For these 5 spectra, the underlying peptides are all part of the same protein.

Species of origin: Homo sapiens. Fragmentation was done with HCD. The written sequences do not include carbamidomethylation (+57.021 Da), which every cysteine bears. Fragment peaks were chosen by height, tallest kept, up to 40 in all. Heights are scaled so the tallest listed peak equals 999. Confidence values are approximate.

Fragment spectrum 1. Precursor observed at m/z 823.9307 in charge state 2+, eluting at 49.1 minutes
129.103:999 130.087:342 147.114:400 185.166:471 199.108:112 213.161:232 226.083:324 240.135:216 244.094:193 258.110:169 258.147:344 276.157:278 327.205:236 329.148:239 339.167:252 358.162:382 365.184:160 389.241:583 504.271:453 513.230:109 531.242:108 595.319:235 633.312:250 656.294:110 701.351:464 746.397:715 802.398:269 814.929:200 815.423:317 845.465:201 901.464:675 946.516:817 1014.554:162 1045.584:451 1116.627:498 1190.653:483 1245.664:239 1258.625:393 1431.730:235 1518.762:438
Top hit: KSGEEAVTVLEDLEK
Posterior probability: 0.99
Marked peaks: 129.103 = y(1)-18, 130.087 = y(1)-17, 147.114 = y(1), 185.166 = int VL-28, 199.108 = b(2)-17, 213.161 = int VL, 258.147 = y(2)-18, 276.157 = y(2), 358.162 = int LED, 389.241 = y(3), 504.271 = y(4), 513.230 = b(5)-18, 531.242 = b(5), 633.312 = y(5), 701.351 = b(7), 746.397 = y(6), 802.398 = b(8), 814.929 = precursor-18^2+, 815.423 = precursor-17^2+, 845.465 = y(7), 901.464 = b(9), 946.516 = y(8), 1014.554 = b(10), 1045.584 = y(9), 1116.627 = y(10), 1245.664 = y(11), 1258.625 = b(12), 1431.730 = y(13), 1518.762 = y(14)

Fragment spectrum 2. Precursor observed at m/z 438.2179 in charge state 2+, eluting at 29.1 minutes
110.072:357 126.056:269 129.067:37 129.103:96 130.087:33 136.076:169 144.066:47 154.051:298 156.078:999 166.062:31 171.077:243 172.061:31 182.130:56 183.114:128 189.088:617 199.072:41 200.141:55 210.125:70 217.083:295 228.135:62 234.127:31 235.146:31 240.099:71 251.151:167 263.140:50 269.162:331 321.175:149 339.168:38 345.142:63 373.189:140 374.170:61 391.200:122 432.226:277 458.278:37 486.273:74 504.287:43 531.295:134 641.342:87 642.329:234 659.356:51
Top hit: SEQVYLH
Posterior probability: 0.99
Marked peaks: 110.072 = Imm-H, 136.076 = Imm-Y, 156.078 = y(1), 189.088 = a(2), 199.072 = b(2)-18, 200.141 = int QV-28, 217.083 = b(2), 228.135 = int QV, 235.146 = int VY-28, 251.151 = y(2)-18, 263.140 = int VY, 269.162 = y(2), 345.142 = b(3), 391.200 = int QVY, 432.226 = y(3), 504.287 = int QVYL, 531.295 = y(4), 642.329 = y(5)-17, 659.356 = y(5)

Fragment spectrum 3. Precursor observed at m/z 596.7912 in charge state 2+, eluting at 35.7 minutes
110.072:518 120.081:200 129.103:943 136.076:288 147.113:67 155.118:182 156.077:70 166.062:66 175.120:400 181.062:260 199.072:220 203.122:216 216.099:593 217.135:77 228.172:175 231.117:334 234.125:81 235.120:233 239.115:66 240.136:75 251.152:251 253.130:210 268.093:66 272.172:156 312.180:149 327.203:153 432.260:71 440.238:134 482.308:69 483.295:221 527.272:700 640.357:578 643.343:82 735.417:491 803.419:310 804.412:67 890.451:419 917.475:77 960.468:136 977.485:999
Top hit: SQSSYLSQHR
Posterior probability: 0.99
Marked peaks: 110.072 = Imm-H, 136.076 = Imm-Y, 175.120 = y(1), 199.072 = b(2)-17, 216.099 = b(2), 312.180 = y(2), 440.238 = y(3), 527.272 = y(4), 640.357 = y(5), 803.419 = y(6), 890.451 = y(7), 960.468 = y(8)-17, 977.485 = y(8)

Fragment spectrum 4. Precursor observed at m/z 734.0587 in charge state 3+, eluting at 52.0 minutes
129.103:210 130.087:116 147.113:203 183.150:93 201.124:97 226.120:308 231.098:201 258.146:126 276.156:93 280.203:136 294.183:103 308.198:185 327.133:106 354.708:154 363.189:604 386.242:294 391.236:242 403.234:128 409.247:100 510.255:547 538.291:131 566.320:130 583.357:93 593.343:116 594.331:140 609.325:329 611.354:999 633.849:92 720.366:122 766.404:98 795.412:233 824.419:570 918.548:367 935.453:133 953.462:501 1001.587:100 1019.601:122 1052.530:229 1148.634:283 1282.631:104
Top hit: KGSLPQPPITEVESQVFSEK
Posterior probability: 0.99
Marked peaks: 129.103 = y(1)-18, 130.087 = y(1)-17, 147.113 = y(1), 201.124 = int SL, 226.120 = int PQ, 231.098 = int TE, 258.146 = y(2)-18, 276.156 = y(2), 308.198 = int PPI, 354.708 = b(7)^2+, 363.189 = y(3), 386.242 = b(4), 403.234 = b(8)^2+, 409.247 = int PPIT, 510.255 = y(4), 538.291 = int PPITE, 583.357 = a(6), 593.343 = b(6)-18, 594.331 = b(6)-17, 609.325 = y(5), 611.354 = b(6), 720.366 = y(6)-17, 795.412 = y(14)^2+, 824.419 = y(7), 918.548 = b(9), 935.453 = y(8)-18, 953.462 = y(8), 1001.587 = b(10)-18, 1019.601 = b(10), 1052.530 = y(9), 1148.634 = b(11), 1282.631 = y(11)

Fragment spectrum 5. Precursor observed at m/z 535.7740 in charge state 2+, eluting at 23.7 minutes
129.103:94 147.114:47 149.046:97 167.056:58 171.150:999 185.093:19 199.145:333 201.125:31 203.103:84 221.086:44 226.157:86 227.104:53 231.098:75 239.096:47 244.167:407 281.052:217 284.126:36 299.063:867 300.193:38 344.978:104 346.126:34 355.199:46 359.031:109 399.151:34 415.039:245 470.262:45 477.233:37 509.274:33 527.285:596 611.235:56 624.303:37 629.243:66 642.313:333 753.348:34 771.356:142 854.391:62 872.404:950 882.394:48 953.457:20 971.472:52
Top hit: VVTEDGPEPK
Posterior probability: 0.99
Marked peaks: 129.103 = y(1)-18, 147.114 = y(1), 171.150 = a(2), 199.145 = b(2), 201.125 = int VT, 203.103 = int TE-28, 226.157 = y(2)-18, 227.104 = int PE, 231.098 = int TE, 244.167 = y(2), 284.126 = int GPE, 300.193 = b(3), 346.126 = int TED, 355.199 = y(3)-18, 399.151 = int EDGP, 470.262 = y(4), 477.233 = y(9)-18^2+, 509.274 = y(5)-18, 527.285 = y(5), 624.303 = y(6)-18, 642.313 = y(6), 753.348 = y(7)-18, 771.356 = y(7), 854.391 = y(8)-18, 872.404 = y(8), 953.457 = y(9)-18, 971.472 = y(9)

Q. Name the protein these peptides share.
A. Zinc finger protein 232 (ZNF232, Q9UNY5).

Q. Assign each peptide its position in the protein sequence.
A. KSGEEAVTVLEDLEK (145-159), SEQVYLH (208-214), VVTEDGPEPK (218-227), KGSLPQPPITEVESQVFSEK (229-248), SQSSYLSQHR (397-406).

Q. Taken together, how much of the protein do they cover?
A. They cover 14% of the protein, 62 of its 444 residues.